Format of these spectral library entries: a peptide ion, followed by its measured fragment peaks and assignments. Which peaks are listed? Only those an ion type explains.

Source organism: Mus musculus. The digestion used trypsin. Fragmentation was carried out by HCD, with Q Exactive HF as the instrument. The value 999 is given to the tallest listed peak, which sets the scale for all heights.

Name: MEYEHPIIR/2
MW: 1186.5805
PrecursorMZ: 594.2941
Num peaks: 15
136.075 568 Y immonium
175.118 316 y1
233.095 436 a2
261.090 483 b2
271.176 48 y2-NH3
288.202 59 y2
318.202 126 y5++
430.169 50 internal YEH
464.254 47 y7++
481.312 102 y4-NH3
498.338 999 y4
635.397 452 y5
764.443 196 y6
927.503 427 y7
1056.540 118 y8
Confidence: 0.99

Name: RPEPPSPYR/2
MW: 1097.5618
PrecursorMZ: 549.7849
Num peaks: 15
136.075 85 Y immonium
157.107 193 y1-H2O
158.092 91 y1-NH3
175.118 999 y1
254.159 102 b2
289.160 244 b5++
383.201 279 b3
540.777 185 parent-H2O++
541.275 345 parent-NH3++
619.315 56 y5
646.326 59 b6-H2O
664.338 100 b6
716.366 458 y6
924.447 64 b8
942.467 163 y8
Confidence: 0.99

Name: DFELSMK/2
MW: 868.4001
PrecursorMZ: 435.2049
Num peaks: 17
120.081 822 F immonium
129.102 405 y1-H2O
130.086 276 y1-NH3
147.112 415 y1
183.113 33 internal LS-H2O
201.123 131 internal LS
215.137 145 internal EL-CO
235.106 999 a2
243.133 34 internal EL
263.102 82 b2
278.153 140 y2
312.154 100 internal ELS-H2O
330.167 39 internal ELS
365.183 234 y3
478.267 159 y4
589.296 81 y5-H2O
607.308 240 y5
Confidence: 0.98

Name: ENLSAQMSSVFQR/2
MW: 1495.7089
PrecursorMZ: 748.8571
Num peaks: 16
120.080 610 F immonium
175.118 698 y1
216.097 105 a2
226.081 595 b2-H2O
244.092 999 b2
303.173 108 y2
339.164 297 b3-H2O
357.176 132 b3
433.216 99 y3-NH3
450.244 329 y3
636.339 277 y5
723.374 599 y6
854.418 780 y7
982.478 636 y8
1053.515 642 y9
1140.535 889 y10
Confidence: 0.99

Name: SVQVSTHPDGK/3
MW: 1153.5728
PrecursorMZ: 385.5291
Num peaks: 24
129.102 256 y1-H2O
130.086 92 y1-NH3
147.112 91 y1
159.112 999 a2
186.123 60 y2-H2O
187.107 137 b2
200.138 131 internal VQ-CO
204.134 338 y2
213.085 48 internal PD
228.133 39 internal VQ
235.118 45 internal HP
239.113 44 internal TH
270.107 27 internal PDG
308.134 31 internal STH-H2O
319.159 91 y3
326.144 53 internal STH
350.145 27 internal HPD
398.202 100 y4-H2O
416.212 349 y4
476.232 40 b9++
535.258 56 y5-H2O
536.246 48 y5-NH3
553.271 39 y5
741.348 128 y7
Confidence: 0.99

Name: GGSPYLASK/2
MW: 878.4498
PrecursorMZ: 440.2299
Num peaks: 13
129.102 999 y1-H2O
130.086 449 y1-NH3
136.075 347 Y immonium
147.112 558 y1
201.122 55 y4-NH3++
202.082 44 b3
234.145 234 y2
305.181 246 y3
339.695 226 y6++
374.203 160 y7-H2O++
418.264 260 y4
581.323 230 y5
678.385 203 y6
Confidence: 0.99